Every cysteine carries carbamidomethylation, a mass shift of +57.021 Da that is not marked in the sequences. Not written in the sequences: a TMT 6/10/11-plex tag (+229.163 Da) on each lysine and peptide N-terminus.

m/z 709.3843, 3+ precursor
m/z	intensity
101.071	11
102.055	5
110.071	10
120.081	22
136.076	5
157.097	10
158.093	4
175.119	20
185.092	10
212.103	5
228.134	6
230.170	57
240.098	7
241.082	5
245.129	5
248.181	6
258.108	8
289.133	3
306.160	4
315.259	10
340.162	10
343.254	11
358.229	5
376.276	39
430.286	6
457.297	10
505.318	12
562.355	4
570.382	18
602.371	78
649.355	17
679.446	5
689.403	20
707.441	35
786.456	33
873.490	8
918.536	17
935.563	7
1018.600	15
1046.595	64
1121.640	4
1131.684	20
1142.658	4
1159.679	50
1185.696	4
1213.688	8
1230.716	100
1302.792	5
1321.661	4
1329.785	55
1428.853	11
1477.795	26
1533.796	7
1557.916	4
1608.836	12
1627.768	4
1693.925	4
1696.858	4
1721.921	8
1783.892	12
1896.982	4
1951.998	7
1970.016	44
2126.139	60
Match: LSYGPEEKDMIVMR (90%)
Theoretical neutral mass: 2125.1317 Da | Precursor error: -0.3 ppm | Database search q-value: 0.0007 | From protein: Alpha-aminoadipic semialdehyde synthase, mitochondrial (AASS, Q9UDR5) | Residues whose order the peaks leave open: G4-E7, K8-D9
Annotated peaks: 2126.139 = precursor; 230.170 = intact tag; 1477.795 = b9; 175.119 = y1; 649.355 = y5; 1783.892 = y13; 1608.836 = b10; 343.254 = b1; 315.259 = a1; 1721.921 = b11; 1533.796 = y11; 430.286 = b2; 102.055 = imm. E; 136.076 = imm. Y; 1121.640 = y7; 1693.925 = a11; 1696.858 = y12; 306.160 = y2; 158.093 = y1-NH3; 289.133 = y2-NH3

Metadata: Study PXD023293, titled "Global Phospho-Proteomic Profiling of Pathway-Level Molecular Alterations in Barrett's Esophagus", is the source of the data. The sample material stems from Homo sapiens. The sample: material: esophageal biopsy; multiplexed: Barrett's esophagus, paired adjacent normal and non-Barrett's control biopsies. The protease here was trypsin. The experiment used Q Exactive HF-X as its mass spectrometer. Note that fragments of known charge are reported as if singly charged.